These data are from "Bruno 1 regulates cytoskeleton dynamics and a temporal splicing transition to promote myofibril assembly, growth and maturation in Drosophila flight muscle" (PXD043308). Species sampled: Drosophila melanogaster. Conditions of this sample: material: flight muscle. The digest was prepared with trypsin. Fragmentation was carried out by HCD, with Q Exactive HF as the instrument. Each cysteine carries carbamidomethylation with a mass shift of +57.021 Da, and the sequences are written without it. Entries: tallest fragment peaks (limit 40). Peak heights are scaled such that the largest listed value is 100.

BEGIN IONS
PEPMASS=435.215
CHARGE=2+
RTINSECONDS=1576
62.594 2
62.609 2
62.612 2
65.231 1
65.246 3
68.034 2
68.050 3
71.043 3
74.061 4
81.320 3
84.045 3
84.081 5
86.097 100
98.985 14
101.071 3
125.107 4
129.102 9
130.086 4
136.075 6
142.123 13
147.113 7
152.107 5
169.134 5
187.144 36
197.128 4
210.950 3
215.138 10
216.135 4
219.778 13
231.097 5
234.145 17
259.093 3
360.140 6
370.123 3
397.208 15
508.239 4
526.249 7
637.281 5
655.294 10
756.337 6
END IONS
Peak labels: y1 = 147.113; y2 = 234.145; y3 = 397.208; y4 = 526.249; y5 = 655.294; y6 = 756.337; b2 = 215.138; y1-H2O = 129.102; y1-NH3 = 130.086; y2-H2O = 216.135; y4-H2O = 508.239; y5-H2O = 637.281; b2-H2O = 197.128; a2 = 187.144; int(TE) = 231.097; int(EE) = 259.093; int(TEE) = 360.140; immonium T = 74.061; immonium E-H2O = 84.045; immonium K-NH3 = 84.081; immonium L/I = 86.097; immonium Y = 136.075
Peptide: LTEEYSK (99%)
Elemental formula: C38H60N8O15; Calculated mass: 868.4178 Da; Share of listed intensity explained: 76%; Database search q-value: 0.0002; Protein match: Endoplasmic reticulum transmembrane protein (Dmel\CG13887, Q9W0M4); Residues: 207-213; Neutral mass: 868.415 Da